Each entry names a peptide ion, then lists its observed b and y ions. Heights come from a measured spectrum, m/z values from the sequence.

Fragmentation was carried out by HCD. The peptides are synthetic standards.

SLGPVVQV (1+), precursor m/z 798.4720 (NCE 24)
(711.44,1) "y7"
(681.39,49) "b7"
(598.36,67) "y6"
(553.33,100) "b6"
(541.33,34) "y5"
(454.27,30) "b5"
(355.20,2) "b4"
(345.21,15) "y3"
(246.14,9) "y2"

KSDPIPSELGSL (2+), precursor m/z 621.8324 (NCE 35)
(1111.56,8) "b11"
(1024.53,19) "b10"
(967.51,16) "b9"
(854.43,61) "b8"
(725.38,8) "b7"
(702.37,46) "y7"
(638.35,8) "b6"
(605.31,3) "y6"
(541.30,100) "b5"
(518.28,2) "y5"
(512.77,4) "b10^2"
(428.21,15) "b4"
(427.72,2) "b8^2"
(389.24,9) "y4"
(331.16,50) "b3"
(319.68,2) "b6^2"
(276.16,14) "y3"
(219.13,58) "y2"
(216.13,6) "b2"
(132.10,52) "y1"

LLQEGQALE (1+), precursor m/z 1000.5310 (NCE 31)
(853.48,20) "b8"
(774.36,15) "y7"
(740.39,89) "b7"
(669.36,36) "b6"
(541.30,38) "b5"
(484.28,43) "b4"
(460.24,12) "y4"
(355.23,100) "b3"
(261.14,16) "y2"
(227.18,40) "b2"
(148.06,18) "y1"

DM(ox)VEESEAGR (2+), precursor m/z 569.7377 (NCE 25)
(876.41,86) "y8"
(836.30,1) "b7"
(777.34,93) "y7"
(707.26,2) "b6"
(648.29,44) "y6"
(620.22,5) "b5"
(519.25,25) "y5"
(512.22,5) "y9^2"
(491.18,13) "b4"
(438.71,4) "y8^2"
(432.22,7) "y4"
(362.14,31) "b3"
(303.18,9) "y3"
(263.07,100) "b2"
(232.14,6) "y2"

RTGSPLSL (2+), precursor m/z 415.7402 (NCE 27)
(699.38,48) "b7"
(612.35,100) "b6"
(499.26,3) "b5"
(429.27,2) "y4"
(402.21,31) "b4"
(350.19,12) "b7^2"
(306.68,2) "b6^2"
(250.13,14) "b5^2"
(219.13,66) "y2"
(132.10,34) "y1"